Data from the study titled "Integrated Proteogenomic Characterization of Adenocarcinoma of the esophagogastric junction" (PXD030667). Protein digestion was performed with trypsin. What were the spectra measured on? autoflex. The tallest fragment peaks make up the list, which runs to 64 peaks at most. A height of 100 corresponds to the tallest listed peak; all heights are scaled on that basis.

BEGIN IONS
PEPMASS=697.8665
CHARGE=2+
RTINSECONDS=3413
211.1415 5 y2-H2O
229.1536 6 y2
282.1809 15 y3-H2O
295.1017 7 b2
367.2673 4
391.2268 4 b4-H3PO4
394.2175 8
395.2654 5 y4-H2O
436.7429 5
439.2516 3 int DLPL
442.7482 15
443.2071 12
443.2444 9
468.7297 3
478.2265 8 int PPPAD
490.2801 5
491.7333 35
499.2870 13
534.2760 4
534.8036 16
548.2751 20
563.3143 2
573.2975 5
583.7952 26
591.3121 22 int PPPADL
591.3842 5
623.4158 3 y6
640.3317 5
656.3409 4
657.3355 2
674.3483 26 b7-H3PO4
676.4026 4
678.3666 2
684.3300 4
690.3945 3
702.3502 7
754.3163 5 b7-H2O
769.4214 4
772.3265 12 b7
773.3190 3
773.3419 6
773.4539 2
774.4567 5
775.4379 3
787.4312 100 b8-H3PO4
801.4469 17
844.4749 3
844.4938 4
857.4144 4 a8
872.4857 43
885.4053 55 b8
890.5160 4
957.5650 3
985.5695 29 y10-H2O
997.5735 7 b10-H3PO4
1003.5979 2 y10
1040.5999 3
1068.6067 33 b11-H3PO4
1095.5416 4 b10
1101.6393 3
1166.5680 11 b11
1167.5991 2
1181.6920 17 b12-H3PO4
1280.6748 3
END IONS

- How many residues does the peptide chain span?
  Its length is 13 residues.

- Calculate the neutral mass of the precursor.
  Subtract 1.00728 from the m/z and multiply the result by 2: 1393.718 Da.

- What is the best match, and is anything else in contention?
  LT(ph)PPPADLPLALP
Probability correct: 0.99
Next best: none in contention

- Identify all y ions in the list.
  y2, y6 and y10.

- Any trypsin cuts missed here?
  None present.

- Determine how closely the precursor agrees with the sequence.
  Taking 697.8702 as the calculated m/z, the error equals -5.3 ppm.